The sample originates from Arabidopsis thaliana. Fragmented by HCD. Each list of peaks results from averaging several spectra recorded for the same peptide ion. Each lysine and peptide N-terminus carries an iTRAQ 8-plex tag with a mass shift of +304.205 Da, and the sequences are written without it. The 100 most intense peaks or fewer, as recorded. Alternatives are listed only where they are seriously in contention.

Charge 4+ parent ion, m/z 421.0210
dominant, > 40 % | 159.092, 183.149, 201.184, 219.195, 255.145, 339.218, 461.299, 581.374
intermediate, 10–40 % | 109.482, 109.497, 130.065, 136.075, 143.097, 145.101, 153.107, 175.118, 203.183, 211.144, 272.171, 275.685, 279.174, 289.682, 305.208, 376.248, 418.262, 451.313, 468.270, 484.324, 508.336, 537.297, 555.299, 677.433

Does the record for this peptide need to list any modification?
No, there is none to report.

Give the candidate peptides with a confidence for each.
YSLKPLVPR, 99%

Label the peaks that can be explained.
136.075 -> Y immonium; 175.118 -> y1; 255.145 -> y2-NH3; 272.171 -> y2; 305.208 -> cleaved tag; 376.248 -> y7(3+); 468.270 -> b1; 484.324 -> y4; 537.297 -> b2-H2O; 555.299 -> b2; 581.374 -> y5

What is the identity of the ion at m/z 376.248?
The ion observed at m/z 376.248 is y7(3+). It represents the last 7 residues (LKPLVPR), charge 3+.